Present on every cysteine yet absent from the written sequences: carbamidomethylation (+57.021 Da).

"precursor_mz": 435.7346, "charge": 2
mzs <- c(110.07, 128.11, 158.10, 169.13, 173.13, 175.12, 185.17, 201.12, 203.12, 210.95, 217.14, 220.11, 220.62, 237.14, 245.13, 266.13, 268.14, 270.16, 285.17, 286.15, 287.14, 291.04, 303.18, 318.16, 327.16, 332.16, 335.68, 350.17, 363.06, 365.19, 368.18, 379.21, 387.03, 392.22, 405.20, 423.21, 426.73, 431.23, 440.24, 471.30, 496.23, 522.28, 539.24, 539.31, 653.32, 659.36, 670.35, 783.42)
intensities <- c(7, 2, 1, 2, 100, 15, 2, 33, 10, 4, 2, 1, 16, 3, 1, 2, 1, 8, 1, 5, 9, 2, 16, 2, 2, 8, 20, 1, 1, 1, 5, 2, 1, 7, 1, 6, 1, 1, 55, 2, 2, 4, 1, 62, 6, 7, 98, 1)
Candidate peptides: {"SLMVHQR": "99%"}
Calculated monoisotopic mass: 869.4542 Da | Error: +0.6 ppm | Backbone bonds with an ion: 6 of 6 | Precursor neutral mass: 869.455 Da | Residues whose order the peaks leave open: none
Assigned peaks: {"173.13": "a2", "670.35": "y5", "539.31": "y4", "440.24": "y3", "201.12": "b2", "335.68": "y5^2+", "303.18": "y2", "175.12": "y1", "270.16": "y4^2+", "332.16": "b3", "110.07": "imm H", "392.22": "y6^2+", "653.32": "y5-17", "423.21": "y3-17", "286.15": "y2-17", "368.18": "int(MVH)", "522.28": "y4-17", "237.14": "int(VH)", "217.14": "int(LM-28)", "327.16": "y5-17^2+", "496.23": "int(MVHQ)", "266.13": "int(HQ)", "245.13": "int(LM)", "285.17": "y2-18", "365.19": "int(VHQ)", "426.73": "prec-18^2+", "431.23": "b4"}

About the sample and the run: Organism(s): Homo sapiens. Fragmentation technique: HCD.